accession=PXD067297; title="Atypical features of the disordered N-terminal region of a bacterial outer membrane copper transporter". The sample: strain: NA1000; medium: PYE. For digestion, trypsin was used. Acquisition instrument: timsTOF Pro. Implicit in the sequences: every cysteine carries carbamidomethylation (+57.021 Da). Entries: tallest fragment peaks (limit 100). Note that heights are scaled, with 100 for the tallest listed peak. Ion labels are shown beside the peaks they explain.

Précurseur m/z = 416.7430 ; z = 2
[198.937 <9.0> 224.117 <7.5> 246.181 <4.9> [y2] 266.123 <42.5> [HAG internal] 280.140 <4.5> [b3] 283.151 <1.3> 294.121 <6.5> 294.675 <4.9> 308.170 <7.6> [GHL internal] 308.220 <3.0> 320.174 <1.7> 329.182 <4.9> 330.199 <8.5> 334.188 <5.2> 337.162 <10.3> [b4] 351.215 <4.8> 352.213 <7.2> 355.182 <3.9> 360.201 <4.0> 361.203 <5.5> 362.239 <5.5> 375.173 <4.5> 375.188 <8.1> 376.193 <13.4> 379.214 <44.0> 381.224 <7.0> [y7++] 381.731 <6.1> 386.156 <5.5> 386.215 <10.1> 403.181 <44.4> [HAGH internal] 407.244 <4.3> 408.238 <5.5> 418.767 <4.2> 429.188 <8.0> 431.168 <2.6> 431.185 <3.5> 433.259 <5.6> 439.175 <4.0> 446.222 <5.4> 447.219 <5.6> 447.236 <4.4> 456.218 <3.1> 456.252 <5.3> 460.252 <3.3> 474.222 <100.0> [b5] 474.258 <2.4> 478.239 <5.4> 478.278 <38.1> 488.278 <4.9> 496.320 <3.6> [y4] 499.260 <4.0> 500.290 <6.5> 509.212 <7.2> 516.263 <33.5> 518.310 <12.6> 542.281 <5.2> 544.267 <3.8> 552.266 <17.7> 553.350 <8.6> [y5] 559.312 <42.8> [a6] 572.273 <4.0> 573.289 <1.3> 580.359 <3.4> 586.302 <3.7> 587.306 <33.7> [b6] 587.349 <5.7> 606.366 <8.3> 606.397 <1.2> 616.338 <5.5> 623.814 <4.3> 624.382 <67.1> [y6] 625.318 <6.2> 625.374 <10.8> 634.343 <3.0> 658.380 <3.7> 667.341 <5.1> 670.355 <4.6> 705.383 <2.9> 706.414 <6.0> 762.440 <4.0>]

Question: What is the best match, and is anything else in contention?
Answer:
1) AHAGHLVK, 99%

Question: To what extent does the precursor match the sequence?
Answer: m/z (calc) = 416.7430; error = -0.1 ppm.

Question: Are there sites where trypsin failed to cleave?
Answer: Zero.